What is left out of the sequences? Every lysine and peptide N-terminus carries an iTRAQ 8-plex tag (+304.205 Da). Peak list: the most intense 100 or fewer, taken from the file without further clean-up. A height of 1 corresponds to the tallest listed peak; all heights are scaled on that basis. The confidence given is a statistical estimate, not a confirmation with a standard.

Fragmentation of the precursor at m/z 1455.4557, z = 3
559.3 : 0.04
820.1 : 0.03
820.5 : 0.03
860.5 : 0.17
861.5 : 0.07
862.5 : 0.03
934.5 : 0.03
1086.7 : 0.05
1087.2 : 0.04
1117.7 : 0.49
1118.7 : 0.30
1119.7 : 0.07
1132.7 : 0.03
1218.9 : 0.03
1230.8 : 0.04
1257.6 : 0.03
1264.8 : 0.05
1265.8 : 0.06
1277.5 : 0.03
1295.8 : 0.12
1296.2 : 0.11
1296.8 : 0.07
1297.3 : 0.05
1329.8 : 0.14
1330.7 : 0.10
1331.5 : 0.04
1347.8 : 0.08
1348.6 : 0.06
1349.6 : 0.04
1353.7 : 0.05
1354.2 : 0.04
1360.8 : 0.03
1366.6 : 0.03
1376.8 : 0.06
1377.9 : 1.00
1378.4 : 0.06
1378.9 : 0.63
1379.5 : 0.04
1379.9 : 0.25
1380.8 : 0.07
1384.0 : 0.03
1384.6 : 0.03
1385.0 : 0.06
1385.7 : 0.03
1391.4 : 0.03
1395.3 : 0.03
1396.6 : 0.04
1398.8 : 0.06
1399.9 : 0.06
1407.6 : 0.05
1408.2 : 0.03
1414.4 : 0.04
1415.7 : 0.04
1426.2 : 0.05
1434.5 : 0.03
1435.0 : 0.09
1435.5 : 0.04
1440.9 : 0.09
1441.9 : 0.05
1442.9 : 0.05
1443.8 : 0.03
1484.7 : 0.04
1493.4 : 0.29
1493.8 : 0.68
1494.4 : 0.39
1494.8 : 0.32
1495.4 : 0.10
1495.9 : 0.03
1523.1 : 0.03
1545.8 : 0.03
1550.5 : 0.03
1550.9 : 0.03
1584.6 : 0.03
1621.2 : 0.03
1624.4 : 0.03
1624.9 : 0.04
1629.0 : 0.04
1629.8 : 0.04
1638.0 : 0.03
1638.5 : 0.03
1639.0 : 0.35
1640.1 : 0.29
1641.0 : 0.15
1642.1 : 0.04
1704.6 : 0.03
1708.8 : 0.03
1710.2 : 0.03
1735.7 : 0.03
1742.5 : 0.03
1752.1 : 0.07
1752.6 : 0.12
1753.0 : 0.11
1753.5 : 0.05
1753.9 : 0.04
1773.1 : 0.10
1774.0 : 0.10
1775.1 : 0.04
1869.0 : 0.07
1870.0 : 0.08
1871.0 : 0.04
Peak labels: y9 1117.7 | y10 +L 1230.8 | y12 +PL 1440.9 | y14 +PT 1639.0 | y14(2+) 820.1 | y15 +A 1710.2 | y23(2+) 1218.9 | y25(2+) +PG 1295.8 | y29(2+) 1493.8 | y30(2+) +L 1550.5 | y34(2+) 1752.6 | b6 860.5 | b10 1264.8 | b11 +L 1377.9 | b11-NH3 1360.8 | b6 iso1 861.5 | y9 iso1 1118.7 | y12 iso1 1441.9 | y14 iso1 1640.1
Proposed peptide: ASPATQPPPLLPPSN[+0.9840]PGPDATVVGSAPTPLLPPSATAAAK selected as M+1 0.55 / ASPATQ[+0.9840]PPPLLPPSN[+0.9840]PGPDATVVGSAPTPLLPPSATAAAK 0.05 / none of these 0.40
The extra dalton could be deamidation or an isotope peak.
Neutral mass: 4363.345 Da (M+1 peak)

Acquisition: The biological material was derived from Rattus norvegicus. Digested with trypsin. For these measurements the instrument was Orbitrap Fusion and fragmentation was done by CID. Fragment tolerance: 0.5 m/z.